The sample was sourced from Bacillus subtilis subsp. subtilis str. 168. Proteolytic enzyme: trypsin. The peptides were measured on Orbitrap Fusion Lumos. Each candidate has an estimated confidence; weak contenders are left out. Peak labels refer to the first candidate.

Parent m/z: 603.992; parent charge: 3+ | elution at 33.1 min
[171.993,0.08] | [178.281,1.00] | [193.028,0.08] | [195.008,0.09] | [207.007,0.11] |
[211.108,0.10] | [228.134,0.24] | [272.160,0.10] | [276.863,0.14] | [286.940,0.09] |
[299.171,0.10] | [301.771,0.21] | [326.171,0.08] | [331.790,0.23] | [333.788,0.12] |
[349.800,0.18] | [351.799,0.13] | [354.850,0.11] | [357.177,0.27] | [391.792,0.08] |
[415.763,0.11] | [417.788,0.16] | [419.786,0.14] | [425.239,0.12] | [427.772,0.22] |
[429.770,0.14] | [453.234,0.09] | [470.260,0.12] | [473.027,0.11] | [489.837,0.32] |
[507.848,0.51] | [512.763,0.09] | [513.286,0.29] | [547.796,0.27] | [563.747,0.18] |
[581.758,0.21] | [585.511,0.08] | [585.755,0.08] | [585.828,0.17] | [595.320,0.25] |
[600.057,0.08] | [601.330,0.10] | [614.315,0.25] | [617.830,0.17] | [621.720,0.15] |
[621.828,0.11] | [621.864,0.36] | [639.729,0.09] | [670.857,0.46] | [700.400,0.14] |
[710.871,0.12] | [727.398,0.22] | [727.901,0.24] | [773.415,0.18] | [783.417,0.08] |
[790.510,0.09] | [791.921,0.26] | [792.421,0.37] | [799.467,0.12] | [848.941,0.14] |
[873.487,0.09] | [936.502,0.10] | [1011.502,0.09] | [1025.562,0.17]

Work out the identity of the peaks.
601.330,y5
700.400,y6
799.467,y7
1025.562,y9
513.286,y9^2+
614.315,y11^2+
670.857,y12^2+
727.398,y13^2+
791.921,y14^2+
848.941,y15^2+
228.134,b2
357.177,b3
470.260,b4
1011.502,b9
211.108,b2-NH3
453.234,b4-NH3
326.171,internal PEV
425.239,internal PEVV
727.901,y13^2+ isotope
792.421,y14^2+ isotope

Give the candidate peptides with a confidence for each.
LNELLSDPEVVNDPKK
Confidence in the match: almost certain
Next best: -

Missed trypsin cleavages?
Missed cleavage count: 1; located after K15.